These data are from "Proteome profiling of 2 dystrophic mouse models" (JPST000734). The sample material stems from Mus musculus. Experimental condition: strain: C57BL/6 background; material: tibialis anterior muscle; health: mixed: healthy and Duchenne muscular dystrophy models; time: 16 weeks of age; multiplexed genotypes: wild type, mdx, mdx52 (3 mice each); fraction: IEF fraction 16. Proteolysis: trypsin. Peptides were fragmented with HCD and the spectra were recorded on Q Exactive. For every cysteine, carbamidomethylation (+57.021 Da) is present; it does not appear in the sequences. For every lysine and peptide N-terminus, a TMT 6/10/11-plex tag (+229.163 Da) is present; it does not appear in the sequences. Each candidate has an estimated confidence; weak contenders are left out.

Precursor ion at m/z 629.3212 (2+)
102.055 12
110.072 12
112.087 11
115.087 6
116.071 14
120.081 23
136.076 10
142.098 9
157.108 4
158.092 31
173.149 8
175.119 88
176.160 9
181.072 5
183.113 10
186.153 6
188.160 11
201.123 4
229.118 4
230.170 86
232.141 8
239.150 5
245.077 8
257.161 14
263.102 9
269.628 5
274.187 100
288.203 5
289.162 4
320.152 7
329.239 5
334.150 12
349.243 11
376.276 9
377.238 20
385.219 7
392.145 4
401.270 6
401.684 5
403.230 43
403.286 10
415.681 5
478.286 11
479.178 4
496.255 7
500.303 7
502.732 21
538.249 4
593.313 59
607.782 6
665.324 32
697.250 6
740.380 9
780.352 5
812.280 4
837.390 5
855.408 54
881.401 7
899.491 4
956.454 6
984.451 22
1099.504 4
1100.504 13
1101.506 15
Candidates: {"FTDFDEVR": 0.99}
Modified residues: only the fixed ones; Monoisotopic mass: 1256.6240 Da; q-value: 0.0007
Explained peaks:
- 175.119: y1
- 274.187: y2
- 403.230: y3
- 665.324: y5
- 780.352: y6
- 881.401: y7
- 377.238: b1
- 478.286: b2
- 593.313: b3
- 740.380: b4
- 855.408: b5
- 984.451: b6
- 157.108: y1-H2O
- 158.092: y1-NH3
- 257.161: y2-NH3
- 385.219: y3-H2O
- 837.390: b5-H2O
- 349.243: a1
- 956.454: a6
- 201.123: internal-EV-CO
- 229.118: internal-EV
- 245.077: internal-DE
- 263.102: internal-DF
- 392.145: internal-FDE
- 479.178: internal-TDFD
- 102.055: immonium E
- 112.087: immonium R-NH3
- 120.081: immonium F
- 230.170: tag ion